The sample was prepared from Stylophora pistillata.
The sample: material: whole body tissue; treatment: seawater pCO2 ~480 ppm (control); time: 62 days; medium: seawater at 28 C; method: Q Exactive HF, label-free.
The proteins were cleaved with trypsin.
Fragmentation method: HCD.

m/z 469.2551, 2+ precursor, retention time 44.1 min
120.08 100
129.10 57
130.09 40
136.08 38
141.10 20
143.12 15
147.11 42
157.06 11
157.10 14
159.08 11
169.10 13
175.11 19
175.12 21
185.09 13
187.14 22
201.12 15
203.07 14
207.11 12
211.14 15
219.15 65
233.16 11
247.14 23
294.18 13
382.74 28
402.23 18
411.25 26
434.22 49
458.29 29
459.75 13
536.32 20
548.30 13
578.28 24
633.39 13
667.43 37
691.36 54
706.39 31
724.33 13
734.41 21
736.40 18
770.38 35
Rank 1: FVLSASADK
Match confidence: very likely, 90%
PTMs: none
Calculated mass: 936.4916 Da
Explained intensity: 39%
Cleavages seen: 3 of 8
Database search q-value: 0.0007
Precursor neutral mass: 936.496 Da
Order not fixed by the main ion series: F1-V2, S4-D8
Peak identities: 120.08 -> imm. F, 129.10 -> y1-H2O, 130.09 -> y1-NH3, 147.11 -> y1, 219.15 -> a2, 247.14 -> b2, 578.28 -> y6, 691.36 -> y7